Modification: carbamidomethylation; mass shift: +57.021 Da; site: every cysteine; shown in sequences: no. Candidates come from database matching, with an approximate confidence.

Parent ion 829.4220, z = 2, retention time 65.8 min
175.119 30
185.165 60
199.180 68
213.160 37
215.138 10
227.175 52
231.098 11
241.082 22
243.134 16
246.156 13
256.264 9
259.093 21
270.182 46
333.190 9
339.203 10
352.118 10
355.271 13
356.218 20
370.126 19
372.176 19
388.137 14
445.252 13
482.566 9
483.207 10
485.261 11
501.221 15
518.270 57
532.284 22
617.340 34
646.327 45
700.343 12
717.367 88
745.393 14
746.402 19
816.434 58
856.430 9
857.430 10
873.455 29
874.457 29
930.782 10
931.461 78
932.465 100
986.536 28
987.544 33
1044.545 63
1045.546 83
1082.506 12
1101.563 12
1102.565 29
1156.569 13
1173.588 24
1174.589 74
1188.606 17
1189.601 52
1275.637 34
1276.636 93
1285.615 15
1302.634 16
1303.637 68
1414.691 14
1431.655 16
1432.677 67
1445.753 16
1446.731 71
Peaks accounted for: 175.119 is y1, 246.156 is y2, 445.252 is y4, 532.284 is y5, 646.327 is y6, 717.367 is y7, 816.434 is y8, 931.461 is y9, 1044.545 is y10, 1173.588 is y11, 1302.634 is y12, 227.175 is b2, 356.218 is b3, 485.261 is b4, 700.343 is y7-NH3, 1156.569 is y11-NH3, 1285.615 is y12-NH3, 199.180 is a2, 370.126 is EEE-H2O internal, 372.176 is LEE internal, 388.137 is EEE internal, 501.221 is LEEE internal
Matches:
  LLEEELDVANSAQAR - 0.99
PTMs: none | Elemental formula: C69H116N20O27 | Calculated mass: 1656.8319 Da | Precursor error: -1.5 ppm | Matched intensity: 35% | Bond coverage: 12 of 14 | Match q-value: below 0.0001 | Source protein: Uncharacterized protein (TGME49_243460, S8FA25) | Taxon: Toxoplasma gondii | Measured neutral mass: 1656.829 Da | Residues whose order the peaks leave open: A12-Q13

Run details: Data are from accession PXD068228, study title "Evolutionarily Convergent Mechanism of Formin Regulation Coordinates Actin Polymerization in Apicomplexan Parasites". The specimen is from Toxoplasma gondii ME49. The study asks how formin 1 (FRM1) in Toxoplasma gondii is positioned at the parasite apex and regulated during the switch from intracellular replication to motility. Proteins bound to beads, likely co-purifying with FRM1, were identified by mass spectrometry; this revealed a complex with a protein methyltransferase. Experimental condition: strain: ME49; extract: in-gel tryptic digest. Digestion enzyme: trypsin. Data acquired on Orbitrap Eclipse.